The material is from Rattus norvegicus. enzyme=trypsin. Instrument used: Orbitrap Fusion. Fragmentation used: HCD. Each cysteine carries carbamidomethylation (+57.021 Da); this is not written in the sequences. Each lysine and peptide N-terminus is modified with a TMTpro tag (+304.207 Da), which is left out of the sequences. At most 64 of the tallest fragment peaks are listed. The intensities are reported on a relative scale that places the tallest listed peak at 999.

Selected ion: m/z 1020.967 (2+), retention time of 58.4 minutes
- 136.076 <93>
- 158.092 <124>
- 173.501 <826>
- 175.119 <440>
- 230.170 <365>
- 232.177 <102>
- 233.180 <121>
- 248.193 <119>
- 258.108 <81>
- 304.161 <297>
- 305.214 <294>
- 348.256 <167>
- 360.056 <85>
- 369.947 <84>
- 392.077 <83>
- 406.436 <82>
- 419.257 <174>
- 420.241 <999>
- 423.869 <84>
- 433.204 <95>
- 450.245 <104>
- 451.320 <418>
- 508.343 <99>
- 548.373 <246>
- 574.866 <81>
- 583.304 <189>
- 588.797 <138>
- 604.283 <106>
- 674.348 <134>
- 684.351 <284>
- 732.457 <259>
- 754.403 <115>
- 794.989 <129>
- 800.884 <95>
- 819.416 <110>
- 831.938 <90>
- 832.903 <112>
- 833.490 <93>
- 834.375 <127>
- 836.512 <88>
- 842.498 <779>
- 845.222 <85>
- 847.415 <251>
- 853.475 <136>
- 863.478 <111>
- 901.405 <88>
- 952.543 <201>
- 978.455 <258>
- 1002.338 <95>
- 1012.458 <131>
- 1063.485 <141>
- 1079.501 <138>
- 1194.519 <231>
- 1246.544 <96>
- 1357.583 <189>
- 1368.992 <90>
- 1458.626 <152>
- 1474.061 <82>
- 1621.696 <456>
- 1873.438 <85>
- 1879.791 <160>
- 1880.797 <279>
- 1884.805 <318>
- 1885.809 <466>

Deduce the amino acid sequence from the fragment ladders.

The neutral mass of the precursor (m/z 1020.967, 2+) is 2039.919 Da.

From a start of water plus a proton (19.018), the y ions read from the C-terminal end:
y1 175.119: +156.101 = R
y2 304.161: +129.042 = E
y3 433.204: +129.043 = E
y5 674.348: +241.144 = a gap that may be L/I + Q (this step gives no order)
y6 834.375: +160.027 = C(+57.02)
y8 1063.485: +229.110 = a gap that may be Q + T (this step gives no order)
y9 1194.519: +131.034 = M
y10 1357.583: +163.064 = Y
y11 1458.626: +101.043 = T
y12 1621.696: +163.070 = Y
Last y ion to MH+: 419.23 = D with the terminal +304.21

Stepping through the b ions from the N-terminus, beginning from a proton (1.007):
b1 420.241: +419.234 = D with the terminal +304.21
b2 583.304: +163.063 = Y
b3 684.351: +101.047 = T
b4 847.415: +163.064 = Y
b5 978.455: +131.040 = M
b6 1079.501: +101.046 = T

The complement of y 834.375 lies 128.06 from b 1079.501: Q

Partial sequence: DYTYMTQC<241.144>EER.

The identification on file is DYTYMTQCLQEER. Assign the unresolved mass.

- LQ: calculated 241.143, observed 241.144
The whole peptide comes to 2039.925 Da, against 2039.919 measured.

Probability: 0.99
Ions assigned:
ion	m/z
Imm-Y	136.076
y1-NH3	158.092
y1	175.119
y2	304.161
intact tag	305.214
b1	420.241
y3	433.204
b2	583.304
y5	674.348
b3	684.351
a4	819.416
y6	834.375
b4	847.415
b5	978.455
prec-NH3++	1012.458
y8	1063.485
b6	1079.501
y9	1194.519
y10	1357.583
y11	1458.626
y12	1621.696